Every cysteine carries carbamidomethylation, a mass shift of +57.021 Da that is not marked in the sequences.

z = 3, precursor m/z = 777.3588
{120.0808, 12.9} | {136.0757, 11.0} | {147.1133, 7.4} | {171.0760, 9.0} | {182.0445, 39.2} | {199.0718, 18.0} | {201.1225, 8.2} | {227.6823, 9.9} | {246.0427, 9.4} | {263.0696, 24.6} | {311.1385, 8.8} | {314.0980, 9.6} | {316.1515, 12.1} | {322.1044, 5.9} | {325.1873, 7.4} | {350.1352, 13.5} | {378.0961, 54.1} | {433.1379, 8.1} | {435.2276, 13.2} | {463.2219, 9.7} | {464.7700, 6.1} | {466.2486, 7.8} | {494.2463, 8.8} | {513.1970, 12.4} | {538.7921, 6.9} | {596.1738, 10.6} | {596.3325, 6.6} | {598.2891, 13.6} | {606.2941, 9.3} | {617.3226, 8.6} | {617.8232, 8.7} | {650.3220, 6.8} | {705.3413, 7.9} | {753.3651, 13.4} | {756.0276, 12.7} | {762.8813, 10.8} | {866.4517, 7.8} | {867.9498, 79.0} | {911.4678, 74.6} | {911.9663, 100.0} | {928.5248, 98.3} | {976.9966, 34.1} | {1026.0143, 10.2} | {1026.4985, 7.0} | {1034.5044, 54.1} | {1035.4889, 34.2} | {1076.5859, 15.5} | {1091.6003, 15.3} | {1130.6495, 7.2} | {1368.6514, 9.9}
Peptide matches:
  DM(ox)DMSPLRPQNYLFGCELK - confident
Chemical formula: C100H156N26O32S3
Calculated monoisotopic mass: 2329.0541 Da
Error: +0.2 ppm
Explained intensity: 56%
Bonds covered: 10 of 18
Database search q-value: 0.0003
Source protein: Nucleophosmin (NPM1, P06748)
Observed mass: 2329.055 Da
Cleavage: one end was not made by the enzyme
Order not shown by the fragments: D1-M2, P6-L7, P9-Y12, G15-L18
Marked peaks:
* 120.0808 = imm(F)
* 136.0757 = imm(Y)
* 147.1133 = y1
* 199.0718 = b2-CH4SO
* 263.0696 = b2
* 314.0980 = b3-CH4SO
* 378.0961 = b3
* 596.1738 = b5
* 606.2941 = y5
* 753.3651 = y6
* 756.0276 = prec-CH4SO³⁺
* 762.8813 = y12²⁺
* 866.4517 = y7
* 867.9498 = y14²⁺
* 911.4678 = y15²⁺
* 911.9663 = y15²⁺+i
* 976.9966 = y16²⁺
* 1034.5044 = y17²⁺
* 1368.6514 = y11

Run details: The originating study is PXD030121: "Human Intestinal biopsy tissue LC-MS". The sample originates from Homo sapiens. Recorded for this sample: material: colon biopsy tissue; clinical group: severe ulcerative colitis; treatment: none (no infliximab history). Proteolysis was carried out with trypsin. Recorded with HCD fragmentation (instrument: Orbitrap Exploris 480).